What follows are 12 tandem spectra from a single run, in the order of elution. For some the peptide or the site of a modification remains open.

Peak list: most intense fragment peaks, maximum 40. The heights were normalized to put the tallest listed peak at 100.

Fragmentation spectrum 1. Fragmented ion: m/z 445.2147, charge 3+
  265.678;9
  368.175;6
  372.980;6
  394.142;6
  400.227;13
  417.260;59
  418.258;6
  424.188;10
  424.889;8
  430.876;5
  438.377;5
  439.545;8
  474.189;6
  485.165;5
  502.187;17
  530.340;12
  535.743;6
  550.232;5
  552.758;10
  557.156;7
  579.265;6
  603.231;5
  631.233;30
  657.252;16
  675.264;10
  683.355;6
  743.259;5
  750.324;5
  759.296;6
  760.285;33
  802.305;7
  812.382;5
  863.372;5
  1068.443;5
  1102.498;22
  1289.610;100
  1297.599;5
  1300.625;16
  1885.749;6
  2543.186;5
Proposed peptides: {"TKYEEEINKR and an aluminium ion in place of three protons (+23.958 Da), position not fixed by the fragments": "90%"}
Labelled peaks:
| m/z | ion |
|---|---|
| 417.26 | y3 |
| 530.34 | y4 |
| 265.68 | y4²⁺ |
| 812.38 | y6 |
| 552.76 | y8²⁺ |
| 675.26 | b5 |
| 400.23 | y3-NH3 |
| 657.25 | b5-H2O |
| 394.14 | b6-NH3²⁺ |
| 439.55 | precursor-NH3³⁺ |

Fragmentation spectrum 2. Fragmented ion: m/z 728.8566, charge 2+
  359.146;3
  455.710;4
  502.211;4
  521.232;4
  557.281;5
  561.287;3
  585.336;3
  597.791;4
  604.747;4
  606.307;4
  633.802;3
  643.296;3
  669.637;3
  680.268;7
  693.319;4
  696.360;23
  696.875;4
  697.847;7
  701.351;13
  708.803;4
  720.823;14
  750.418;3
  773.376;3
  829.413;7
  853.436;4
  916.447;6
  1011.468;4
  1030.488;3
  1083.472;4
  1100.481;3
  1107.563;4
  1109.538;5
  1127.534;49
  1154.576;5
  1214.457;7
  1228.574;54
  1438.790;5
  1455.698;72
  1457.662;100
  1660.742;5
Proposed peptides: {"DITPNSGAAGNSAGPK": "90%"}
Labelled peaks:
| m/z | ion |
|---|---|
| 701.35 | y8 |
| 829.41 | y10 |
| 916.45 | y11 |
| 1030.49 | y12 |
| 1127.53 | y13 |
| 1228.57 | y14 |
| 1109.54 | y13-H2O |

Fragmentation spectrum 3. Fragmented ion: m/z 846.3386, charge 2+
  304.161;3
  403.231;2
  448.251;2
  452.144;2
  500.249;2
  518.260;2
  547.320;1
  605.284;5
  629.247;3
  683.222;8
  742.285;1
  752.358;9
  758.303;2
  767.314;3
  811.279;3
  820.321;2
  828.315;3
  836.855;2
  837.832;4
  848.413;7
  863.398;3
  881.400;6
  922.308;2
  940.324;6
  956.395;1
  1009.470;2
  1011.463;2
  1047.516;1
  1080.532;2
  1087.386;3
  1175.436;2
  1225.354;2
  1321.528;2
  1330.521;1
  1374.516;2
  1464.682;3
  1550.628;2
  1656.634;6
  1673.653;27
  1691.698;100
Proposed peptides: {"SANAEDAQEFSDVER, carrying an aluminium ion in place of three protons (+23.958 Da) at an undetermined site": "90%"}
Labelled peaks:
| m/z | ion |
|---|---|
| 304.16 | y2 |
| 403.23 | y3 |
| 518.26 | y4 |
| 605.28 | y5 |
| 752.36 | y6 |
| 881.40 | y7 |
| 1009.47 | y8 |
| 767.31 | y13²⁺ |
| 683.22 | b7 |
| 811.28 | b8 |
| 940.32 | b9 |
| 1087.39 | b10 |
| 500.25 | y4-H2O |
| 863.40 | y7-H2O |
| 1330.52 | y11-H2O |
| 758.30 | y13-H2O²⁺ |
| 922.31 | b9-H2O |
| 837.83 | precursor-NH3²⁺ |

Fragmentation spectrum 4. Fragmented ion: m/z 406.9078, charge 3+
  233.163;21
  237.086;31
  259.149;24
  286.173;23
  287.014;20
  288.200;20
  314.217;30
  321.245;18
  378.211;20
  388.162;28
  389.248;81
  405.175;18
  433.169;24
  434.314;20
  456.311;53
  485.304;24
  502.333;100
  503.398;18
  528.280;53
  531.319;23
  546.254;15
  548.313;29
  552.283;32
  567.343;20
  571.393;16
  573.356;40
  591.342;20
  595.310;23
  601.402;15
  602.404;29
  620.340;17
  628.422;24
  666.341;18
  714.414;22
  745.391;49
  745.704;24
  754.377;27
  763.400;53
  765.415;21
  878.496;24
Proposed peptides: {"TLKIPAM[Dioxidation]TIAK": "40%"}
Labelled peaks:
| m/z | ion |
|---|---|
| 595.31 | y5 |
| 666.34 | y6 |
| 763.40 | y7 |
| 456.31 | b4 |
| 745.39 | y7-H2O |

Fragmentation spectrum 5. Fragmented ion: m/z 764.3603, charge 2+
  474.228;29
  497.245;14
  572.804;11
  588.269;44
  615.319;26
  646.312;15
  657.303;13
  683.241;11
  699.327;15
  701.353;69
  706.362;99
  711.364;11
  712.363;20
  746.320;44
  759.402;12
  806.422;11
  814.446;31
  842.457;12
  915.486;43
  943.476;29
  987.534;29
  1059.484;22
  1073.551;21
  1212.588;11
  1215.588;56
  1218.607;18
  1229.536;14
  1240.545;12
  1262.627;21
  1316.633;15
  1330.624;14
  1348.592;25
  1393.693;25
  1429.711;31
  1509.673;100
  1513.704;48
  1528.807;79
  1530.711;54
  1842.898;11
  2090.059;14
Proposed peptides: {"LSSS[Phospho]SATLLNSPDR": "85%", "LS[Phospho]SSSATLLNSPDR": "5%"}
The fragments leave the site open.
Labelled peaks, taking the likeliest candidate:
| m/z | ion |
|---|---|
| 474.23 | y4 |
| 588.27 | y5 |
| 701.35 | y6 |
| 915.49 | y8 |
| 1073.55 | y10 |
| 1240.55 | y11 |
| 1316.63 | y13-H3PO4 |
| 842.46 | b9-H3PO4 |

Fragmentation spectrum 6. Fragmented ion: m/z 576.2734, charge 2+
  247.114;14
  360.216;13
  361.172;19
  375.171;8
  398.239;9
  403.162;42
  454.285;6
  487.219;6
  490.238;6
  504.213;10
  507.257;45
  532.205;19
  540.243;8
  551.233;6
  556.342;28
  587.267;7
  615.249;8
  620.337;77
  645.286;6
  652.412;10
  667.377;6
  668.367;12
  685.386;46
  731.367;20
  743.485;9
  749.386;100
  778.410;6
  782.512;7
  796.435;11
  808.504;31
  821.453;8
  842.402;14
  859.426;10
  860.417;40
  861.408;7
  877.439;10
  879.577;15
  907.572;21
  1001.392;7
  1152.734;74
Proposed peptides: {"[Glu->pyro-Glu]-EYQELM[Oxidation]NVK": "75%"}
Labelled peaks:
| m/z | ion |
|---|---|
| 507.26 | y4 |
| 620.34 | y5 |
| 749.39 | y6 |
| 877.44 | y7 |
| 403.16 | b3 |
| 532.21 | b4 |
| 645.29 | b5 |
| 490.24 | y4-NH3 |
| 556.34 | y5-CH4SO |
| 685.39 | y6-CH4SO |
| 731.37 | y6-H2O |
| 859.43 | y7-H2O |
| 860.42 | y7-NH3 |
| 375.17 | a3 |
| 504.21 | internal ELM[Oxidation]N |

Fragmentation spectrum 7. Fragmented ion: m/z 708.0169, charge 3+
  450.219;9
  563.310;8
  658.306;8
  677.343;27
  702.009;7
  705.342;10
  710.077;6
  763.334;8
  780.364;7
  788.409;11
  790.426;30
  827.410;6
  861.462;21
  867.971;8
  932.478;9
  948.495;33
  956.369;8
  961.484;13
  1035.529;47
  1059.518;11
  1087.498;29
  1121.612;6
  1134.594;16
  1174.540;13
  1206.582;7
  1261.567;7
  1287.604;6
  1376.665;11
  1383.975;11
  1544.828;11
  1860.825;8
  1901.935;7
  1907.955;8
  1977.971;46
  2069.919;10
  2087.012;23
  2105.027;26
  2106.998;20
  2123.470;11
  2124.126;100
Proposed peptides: {"GSGGEW[Trp->Kynurenin]KGPQVSSALNLDTSK": "85%"}
Labelled peaks:
| m/z | ion |
|---|---|
| 450.22 | y4 |
| 563.31 | y5 |
| 677.34 | y6 |
| 790.43 | y7 |
| 861.46 | y8 |
| 948.50 | y9 |
| 1035.53 | y10 |
| 1134.59 | y11 |
| 1544.83 | y15 |
| 932.48 | y17²⁺ |
| 1977.97 | y19 |
| 763.33 | b8 |
| 1087.50 | b11 |
| 1174.54 | b12 |
| 1261.57 | b13 |
| 780.36 | b16²⁺ |
| 658.31 | b14-NH3²⁺ |
| 1059.52 | a11 |
| 702.01 | precursor-H2O³⁺ |

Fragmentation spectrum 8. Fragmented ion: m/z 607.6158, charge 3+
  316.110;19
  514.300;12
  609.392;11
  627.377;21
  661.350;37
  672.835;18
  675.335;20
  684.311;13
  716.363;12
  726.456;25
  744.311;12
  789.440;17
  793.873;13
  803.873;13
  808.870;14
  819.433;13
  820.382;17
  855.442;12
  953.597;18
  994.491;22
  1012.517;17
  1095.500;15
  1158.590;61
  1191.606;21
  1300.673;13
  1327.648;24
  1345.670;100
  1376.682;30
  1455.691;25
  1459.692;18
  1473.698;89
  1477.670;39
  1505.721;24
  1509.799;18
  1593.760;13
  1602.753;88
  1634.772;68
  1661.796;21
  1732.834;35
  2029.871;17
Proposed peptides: {"DAEEW[Oxidation]FHTKSAELNK": "35%"}
Labelled peaks:
| m/z | ion |
|---|---|
| 661.35 | y6 |
| 789.44 | y7 |
| 1376.68 | y11 |
| 1505.72 | y12 |
| 1634.77 | y13 |
| 316.11 | b3 |
| 808.87 | y13-H2O²⁺ |

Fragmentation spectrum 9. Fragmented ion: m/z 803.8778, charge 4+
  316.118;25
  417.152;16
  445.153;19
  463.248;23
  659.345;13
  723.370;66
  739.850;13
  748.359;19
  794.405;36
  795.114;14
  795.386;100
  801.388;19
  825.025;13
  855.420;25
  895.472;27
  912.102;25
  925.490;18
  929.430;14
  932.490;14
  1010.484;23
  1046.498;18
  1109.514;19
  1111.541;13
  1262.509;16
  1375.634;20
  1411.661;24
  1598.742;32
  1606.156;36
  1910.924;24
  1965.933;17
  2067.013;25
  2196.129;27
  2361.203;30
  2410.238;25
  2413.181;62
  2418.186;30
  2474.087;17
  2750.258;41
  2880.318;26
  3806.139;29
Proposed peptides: {"DAEEWFHTKSAELNKEVSTN[Deamidated]TAM[Oxidation]IQTSK": "85%"}
Labelled peaks:
| m/z | ion |
|---|---|
| 463.25 | y4 |
| 723.37 | y6 |
| 794.41 | y7 |
| 895.47 | y8 |
| 1010.48 | y9 |
| 1111.54 | y10 |
| 1910.92 | y17 |
| 316.12 | b3 |
| 445.15 | b4 |
| 2750.26 | b24 |
| 1375.63 | b24²⁺ |
| 2418.19 | y22-NH3 |
| 2880.32 | y25-NH3 |

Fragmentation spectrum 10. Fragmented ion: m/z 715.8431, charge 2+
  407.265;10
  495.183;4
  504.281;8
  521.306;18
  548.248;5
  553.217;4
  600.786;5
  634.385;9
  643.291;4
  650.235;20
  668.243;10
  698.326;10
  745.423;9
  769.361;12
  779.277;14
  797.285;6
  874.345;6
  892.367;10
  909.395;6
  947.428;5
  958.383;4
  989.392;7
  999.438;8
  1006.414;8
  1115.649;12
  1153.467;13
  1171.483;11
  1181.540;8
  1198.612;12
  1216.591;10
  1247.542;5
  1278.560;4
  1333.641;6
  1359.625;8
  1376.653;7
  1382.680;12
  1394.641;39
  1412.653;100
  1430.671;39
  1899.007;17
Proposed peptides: unassigned

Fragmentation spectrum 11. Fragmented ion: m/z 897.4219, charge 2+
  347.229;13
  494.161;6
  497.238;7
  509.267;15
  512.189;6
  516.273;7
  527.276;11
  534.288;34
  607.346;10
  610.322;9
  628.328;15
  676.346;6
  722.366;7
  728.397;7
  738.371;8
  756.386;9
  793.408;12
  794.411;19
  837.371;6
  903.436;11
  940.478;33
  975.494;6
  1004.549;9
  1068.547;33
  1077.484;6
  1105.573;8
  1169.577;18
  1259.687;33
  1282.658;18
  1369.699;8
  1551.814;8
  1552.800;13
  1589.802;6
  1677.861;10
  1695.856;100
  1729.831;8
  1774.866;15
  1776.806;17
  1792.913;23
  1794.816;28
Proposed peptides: {"SGS[Phospho]LSLTQFADM[Oxidation]ISLK": "55%", "S[Phospho]GSLSLTQFADM[Oxidation]ISLK": "35%", "SGSLS[Phospho]LTQFADM[Oxidation]ISLK": "5%"}
The fragments leave the site open.
Labelled peaks, taking the likeliest candidate:
| m/z | ion |
|---|---|
| 347.23 | y3 |
| 607.35 | y5 |
| 722.37 | y6 |
| 793.41 | y7 |
| 940.48 | y8 |
| 1068.55 | y9 |
| 1169.58 | y10 |
| 1282.66 | y11 |
| 1369.70 | y12 |
| 676.35 | y12-H2O²⁺ |
| 1551.81 | y14-H3PO4 |
| 494.16 | b5-H2O |
| 527.28 | b6-H3PO4 |
| 628.33 | b7-H3PO4 |
| 756.39 | b8-H3PO4 |

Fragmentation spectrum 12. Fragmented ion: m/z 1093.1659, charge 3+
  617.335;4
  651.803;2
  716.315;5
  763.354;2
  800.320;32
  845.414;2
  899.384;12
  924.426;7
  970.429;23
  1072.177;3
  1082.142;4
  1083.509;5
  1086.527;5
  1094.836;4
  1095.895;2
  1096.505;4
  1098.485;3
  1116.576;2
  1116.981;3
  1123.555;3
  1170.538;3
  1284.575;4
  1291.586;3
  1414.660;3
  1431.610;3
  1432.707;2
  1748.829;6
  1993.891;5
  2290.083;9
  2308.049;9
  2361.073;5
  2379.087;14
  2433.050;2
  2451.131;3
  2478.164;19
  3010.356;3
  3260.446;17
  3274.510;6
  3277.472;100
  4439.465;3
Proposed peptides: {"KMDLIDLEDETIDAEVM[Dioxidation]NSLAVTM[Oxidation]DDFR": "25%", "KM[Dioxidation]DLIDLEDETIDAEVMNSLAVTM[Oxidation]DDFR": "10%"}
The fragments leave the site open.
Labelled peaks, taking the likeliest candidate:
| m/z | ion |
|---|---|
| 800.32 | y6 |
| 899.38 | y7 |
| 970.43 | y8 |
| 1083.51 | y9 |
| 1170.54 | y10 |
| 1284.58 | y11 |
| 1993.89 | b17 |
| 2308.05 | b20 |
| 2379.09 | b21 |
| 2478.16 | b22 |
| 2361.07 | b21-H2O |
| 3277.47 | precursor |

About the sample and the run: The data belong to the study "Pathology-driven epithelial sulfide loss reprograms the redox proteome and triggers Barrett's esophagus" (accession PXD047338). The sample derives from Homo sapiens. Sample details: material: esophageal biopsy. The protease used was trypsin. Tandem mass spectra were obtained on timsTOF Pro 2.